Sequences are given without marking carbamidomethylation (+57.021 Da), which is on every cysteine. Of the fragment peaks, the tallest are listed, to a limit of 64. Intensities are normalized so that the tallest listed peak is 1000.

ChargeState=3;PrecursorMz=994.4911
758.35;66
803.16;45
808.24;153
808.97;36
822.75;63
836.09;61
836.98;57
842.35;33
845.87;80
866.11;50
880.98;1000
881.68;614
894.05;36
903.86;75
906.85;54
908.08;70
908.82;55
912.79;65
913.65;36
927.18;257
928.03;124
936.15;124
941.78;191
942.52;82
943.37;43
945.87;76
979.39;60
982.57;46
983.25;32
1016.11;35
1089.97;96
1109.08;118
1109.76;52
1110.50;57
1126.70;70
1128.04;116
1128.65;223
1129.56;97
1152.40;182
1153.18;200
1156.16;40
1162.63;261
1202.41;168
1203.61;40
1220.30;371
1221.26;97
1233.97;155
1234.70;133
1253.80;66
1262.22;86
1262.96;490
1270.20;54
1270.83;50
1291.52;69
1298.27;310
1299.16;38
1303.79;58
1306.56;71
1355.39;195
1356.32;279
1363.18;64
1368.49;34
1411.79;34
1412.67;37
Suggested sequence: SAIDAGYSS(fo)VMIDKSHYPIDENIAQTK
Chance of being right: 0.65
Competing matches: SAIDAGYS(fo)SVMIDKSHYPIDENIAQTK, 0.10; SAIDAGYSSVMIDKS(fo)HYPIDENIAQTK, 0.10; another sequence or form, 0.15
These differ only in where the modification sits.
Source protein: Fructose-bisphosphate aldolase (C8U37_11733, A0A2T5IF45)
Protein's organism: Trichococcus patagoniensis
Identified fragments for the first candidate: 758.35 -> y13^2, 808.24 -> b22^3, 845.87 -> b16^2 or b23^3, 979.39 -> b10, 1089.97 -> b20^2, 1109.08 -> y19^2, 1128.65 -> y10, 1129.56 -> y10 iso1, 1152.40 -> y20^2, 1233.97 -> y21^2, 1262.96 -> y22^2, 1291.52 -> y11, 1298.27 -> y23^2, 1303.79 -> b24^2

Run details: The analysed material came from Trichococcus patagoniensis. Recorded for this sample: strain: DSM 18806T; material: cells; treatment: growth at 0 °C; extract: French press lysate, in-gel tryptic digest; fraction: gel slice d. Protein digestion was performed with trypsin. MS instrument: LTQ Orbitrap | fragmentation: CID. The fragment scans are low resolution (about ±0.5 m/z).